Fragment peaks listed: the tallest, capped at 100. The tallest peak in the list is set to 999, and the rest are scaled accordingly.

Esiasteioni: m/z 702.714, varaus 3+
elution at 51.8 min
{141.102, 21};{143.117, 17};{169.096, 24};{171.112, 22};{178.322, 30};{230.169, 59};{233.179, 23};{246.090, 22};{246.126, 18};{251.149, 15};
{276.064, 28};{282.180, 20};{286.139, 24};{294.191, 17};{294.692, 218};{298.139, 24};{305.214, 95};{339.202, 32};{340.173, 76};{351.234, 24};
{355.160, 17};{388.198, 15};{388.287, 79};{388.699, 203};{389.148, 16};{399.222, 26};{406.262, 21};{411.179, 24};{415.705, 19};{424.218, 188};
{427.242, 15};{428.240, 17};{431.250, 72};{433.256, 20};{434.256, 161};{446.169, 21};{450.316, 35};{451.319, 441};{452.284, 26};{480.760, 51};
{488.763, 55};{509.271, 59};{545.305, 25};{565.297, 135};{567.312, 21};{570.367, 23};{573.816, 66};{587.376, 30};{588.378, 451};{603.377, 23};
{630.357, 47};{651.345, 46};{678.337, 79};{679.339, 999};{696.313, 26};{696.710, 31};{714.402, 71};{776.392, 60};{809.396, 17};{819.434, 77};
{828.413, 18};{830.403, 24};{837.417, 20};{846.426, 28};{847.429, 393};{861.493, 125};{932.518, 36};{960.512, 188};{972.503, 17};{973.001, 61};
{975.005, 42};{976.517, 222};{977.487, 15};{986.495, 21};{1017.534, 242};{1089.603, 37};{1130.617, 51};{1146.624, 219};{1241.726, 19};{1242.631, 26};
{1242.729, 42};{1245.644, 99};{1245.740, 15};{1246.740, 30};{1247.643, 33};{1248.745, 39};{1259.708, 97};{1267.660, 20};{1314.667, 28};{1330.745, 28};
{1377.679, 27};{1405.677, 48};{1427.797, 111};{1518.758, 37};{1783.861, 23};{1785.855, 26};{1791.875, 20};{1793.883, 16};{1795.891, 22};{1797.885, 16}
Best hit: (tmtpro)-EMNPALGIDC(cam)LHK(tmtpro), very high
Calculated mass: 2105.1259 Da
Share of listed intensity explained: 76%
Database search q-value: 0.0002
Source protein: T-complex protein 1 subunit epsilon (CCT5, P48643)
Position in protein: 484-496
Order taken from the database: none
Interpreted peaks: 451.319 y1, 588.378 y2, 294.692 y2^2+, 351.234 y3^2+, 861.493 y4, 431.250 y4^2+, 976.517 y5, 488.763 y5^2+, 1089.603 y6, 545.305 y6^2+, 1146.624 y7, 573.816 y7^2+, 1259.708 y8, 630.357 y8^2+, 1330.745 y9, 1427.797 y10, 714.402 y10^2+, 434.256 b1, 565.297 b2, 679.339 b3, 776.392 b4, 847.429 b5, 960.512 b6, 1017.534 b7, 1130.617 b8, 1245.644 b9, 1405.677 b10, 1518.758 b11, 828.413 b12^2+, 570.367 y2-H2O, 830.403 b5-NH3, 406.262 a1, 651.345 a3, 819.434 a5, 932.518 a6, 1377.679 a10, 696.710 p-H2O^3+, 141.102 int(PA-CO), 143.117 int(LG-CO), 169.096 int(PA), 171.112 int(LG), 246.090 int(MN), 251.149 int(LH), 276.064 int(DC(cam)), 282.180 int(PAL), 286.139 int(GID), 339.202 int(PALG), 389.148 int(IDC(cam)), 399.222 int(LGID), 411.179 int(C(cam)LH), 446.169 int(GIDC(cam)), 452.284 int(PALGI), 567.312 int(PALGID), 305.214 whole tag

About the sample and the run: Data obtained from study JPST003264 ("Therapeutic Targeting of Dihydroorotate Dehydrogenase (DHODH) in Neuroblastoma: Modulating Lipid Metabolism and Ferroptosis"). Organism(s): Homo sapiens. Sample conditions: strain: SK-N-BE(2)C; material: cells; medium: DMEM with 10% fetal bovine serum; mixed conditions: Regorafenib vs DMSO vehicle, DHODH shRNA knockdown vs LacZ control; fraction: fraction 7. Cleavage enzyme: trypsin. The instrument was Orbitrap Fusion Lumos, and the fragmentation method was HCD.